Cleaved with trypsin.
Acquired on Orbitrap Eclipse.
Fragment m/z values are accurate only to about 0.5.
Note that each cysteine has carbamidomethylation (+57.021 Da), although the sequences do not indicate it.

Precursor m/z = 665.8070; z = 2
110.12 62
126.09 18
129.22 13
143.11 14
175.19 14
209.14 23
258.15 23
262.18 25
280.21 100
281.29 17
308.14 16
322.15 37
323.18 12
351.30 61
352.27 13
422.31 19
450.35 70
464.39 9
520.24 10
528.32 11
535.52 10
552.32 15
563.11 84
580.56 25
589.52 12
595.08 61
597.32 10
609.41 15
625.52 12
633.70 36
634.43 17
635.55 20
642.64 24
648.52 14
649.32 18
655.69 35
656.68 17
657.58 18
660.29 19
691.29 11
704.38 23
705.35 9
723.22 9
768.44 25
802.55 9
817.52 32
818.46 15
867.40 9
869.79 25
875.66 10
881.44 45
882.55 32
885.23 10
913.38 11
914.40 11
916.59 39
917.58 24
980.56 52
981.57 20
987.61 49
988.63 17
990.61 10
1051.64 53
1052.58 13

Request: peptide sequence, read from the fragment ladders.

A precursor at m/z 665.8070 with charge 2+ means a neutral mass of 1329.599 Da.

Series: y; read from: C-terminus; start: water plus a proton (19.018):
y1 175.19: +156.17 = R
y2 322.15: +146.96 = possibly F, or M(+15.99)
y4 552.32: +230.17 = perhaps D + D, or E + T, or M + V (order unknown)
y6 768.44: +216.12 = perhaps D + T, or E + S (order unknown)
y7 881.44: +113.00 = L/I
y8 980.56: +99.12 = V
y9 1051.64: +71.08 = A
Subtract the last y ion from the whole peptide (MH+): 278.97 = an unassigned stretch

b series read N-terminus first; origin at a proton (1.007):
b2 143.11: +142.10 = possibly A + A
b3 280.21: +137.10 = H
b4 351.30: +71.09 = A
b5 450.35: +99.05 = V

Sequence with mass gaps: (142.10 Da)HAVL(216.12 Da)(230.17 Da)(146.96 Da)R. Read L as L or I.

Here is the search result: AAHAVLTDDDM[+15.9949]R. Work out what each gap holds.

Gap 142.10 -> AA (142.074)
Gap 216.12 -> TD (216.075)
Gap 230.17 -> DD (230.054)
Gap 146.96 -> M[+15.9949] (147.035)
The peptide's calculated mass is 1329.598 Da.

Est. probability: 99%
Marked peaks:
m/z 110.12: imm. H
m/z 143.11: b2
m/z 175.19: y1
m/z 262.18: b3-H2O
m/z 280.21: b3
m/z 322.15: y2
m/z 351.30: b4
m/z 352.27: b4 isotope
m/z 422.31: a5
m/z 450.35: b5
m/z 552.32: y4
m/z 595.08: y10^2
m/z 649.32: y5-H2O
m/z 768.44: y6
m/z 881.44: y7
m/z 882.55: y7 isotope
m/z 980.56: y8
m/z 981.57: y8 isotope
m/z 1051.64: y9
m/z 1052.58: y9 isotope